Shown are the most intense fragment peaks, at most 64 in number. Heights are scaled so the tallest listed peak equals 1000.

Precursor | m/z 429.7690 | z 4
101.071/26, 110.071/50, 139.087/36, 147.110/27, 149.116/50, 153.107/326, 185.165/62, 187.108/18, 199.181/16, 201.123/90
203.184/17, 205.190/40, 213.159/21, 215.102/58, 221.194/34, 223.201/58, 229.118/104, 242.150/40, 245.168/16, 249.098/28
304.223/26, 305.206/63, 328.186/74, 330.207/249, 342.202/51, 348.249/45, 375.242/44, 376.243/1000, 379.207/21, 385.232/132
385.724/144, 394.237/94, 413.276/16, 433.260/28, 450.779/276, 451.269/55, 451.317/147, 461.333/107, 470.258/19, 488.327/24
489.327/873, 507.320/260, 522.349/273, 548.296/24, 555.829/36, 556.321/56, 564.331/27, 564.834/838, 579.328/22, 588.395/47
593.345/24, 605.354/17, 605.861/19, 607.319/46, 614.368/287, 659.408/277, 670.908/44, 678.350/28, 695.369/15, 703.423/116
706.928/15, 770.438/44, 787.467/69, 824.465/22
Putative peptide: (itraq8)-ALVDLLQHAK(itraq8) [high]
Modified residues: an iTRAQ 8-plex tag on the N-terminus and an iTRAQ 8-plex tag on K10
Formula: C64[13C]14H134N20[15N]2O20
Error: -5.0 ppm
Matched intensity: 83%
Stretches of unproven order: none
Peak assignments:
101.071/26 [imm Q], 110.071/50 [imm H], 139.087/36 [unknown], 147.110/27 [unknown], 149.116/50 [unknown], 153.107/326 [unknown], 185.165/62 [int(LV-28)], 187.108/18 [int(VD-28)], 199.181/16 [unknown], 201.123/90 [int(DL-28)]
203.184/17 [unknown], 205.190/40 [unknown], 213.159/21 [int(LV)], 215.102/58 [int(VD)], 221.194/34 [unknown], 223.201/58 [unknown], 229.118/104 [int(DL)], 242.150/40 [int(LQ)], 245.168/16 [unknown], 249.098/28 [unknown]
304.223/26 [unknown], 305.206/63 [unknown], 328.186/74 [int(LVD)], 330.207/249 [y3(2+)], 342.202/51 [int(DLL)], 348.249/45 [a1], 375.242/44 [unknown], 376.243/1000 [b1], 379.207/21 [int(LQH)], 385.232/132 [unknown]
385.724/144 [y4-17(2+)], 394.237/94 [y4(2+)], 413.276/16 [unknown], 433.260/28 [unknown], 450.779/276 [y5(2+)], 451.269/55 [unknown], 451.317/147 [y1], 461.333/107 [a2], 470.258/19 [int(DLLQ)], 488.327/24 [unknown]
489.327/873 [b2], 507.320/260 [y6(2+)], 522.349/273 [y2], 548.296/24 [unknown], 555.829/36 [y7-18(2+)], 556.321/56 [y7-17(2+)], 564.331/27 [unknown], 564.834/838 [y7(2+)], 579.328/22 [unknown], 588.395/47 [b3]
593.345/24 [unknown], 605.354/17 [y8-18(2+)], 605.861/19 [y8-17(2+)], 607.319/46 [unknown], 614.368/287 [y8(2+)], 659.408/277 [y3], 670.908/44 [y9(2+)], 678.350/28 [unknown], 695.369/15 [unknown], 703.423/116 [b4]
706.928/15 [unknown], 770.438/44 [y4-17], 787.467/69 [y4], 824.465/22 [unknown]

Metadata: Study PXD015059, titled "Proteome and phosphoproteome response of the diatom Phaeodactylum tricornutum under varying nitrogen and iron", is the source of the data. Sample organism: Phaeodactylum tricornutum. Conditions of this sample: material: cells. Digestion enzyme: trypsin. The spectra were recorded on LTQ Orbitrap Velos.